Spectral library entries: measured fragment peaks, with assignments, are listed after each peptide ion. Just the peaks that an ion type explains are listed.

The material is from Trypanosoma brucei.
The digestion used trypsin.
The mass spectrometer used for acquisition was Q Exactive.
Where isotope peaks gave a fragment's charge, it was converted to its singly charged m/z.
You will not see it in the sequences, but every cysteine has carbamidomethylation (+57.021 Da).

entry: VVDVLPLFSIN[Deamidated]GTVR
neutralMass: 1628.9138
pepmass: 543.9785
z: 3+
masses: [120.081,171.149,175.119,183.149,185.165,187.108,199.144,211.144,213.161,215.103,310.213,314.172,328.187,358.213,385.245,413.241,432.257,526.321,530.257,547.283,623.376,660.370,747.397,894.469,1104.608]
heights: [94.8,35.5,19.4,18.9,5.4,6.5,14.9,15.9,2.7,12.8,2.3,23.3,2.9,4.9,2.5,11.7,35.3,13.5,11.9,100.0,6.5,25.2,35.2,24.2,14.7]
ion: ["imm. F","a2","y1","internal LP-CO","internal VL-CO","internal VD-CO","b2","internal LP","internal VL","internal VD","internal VLP","b3","internal DVL","y3-NH3","a4","b4","y4","b5","y5-NH3","y5","b6","y6","y7","y8","y10"]
How sure: secure, 99%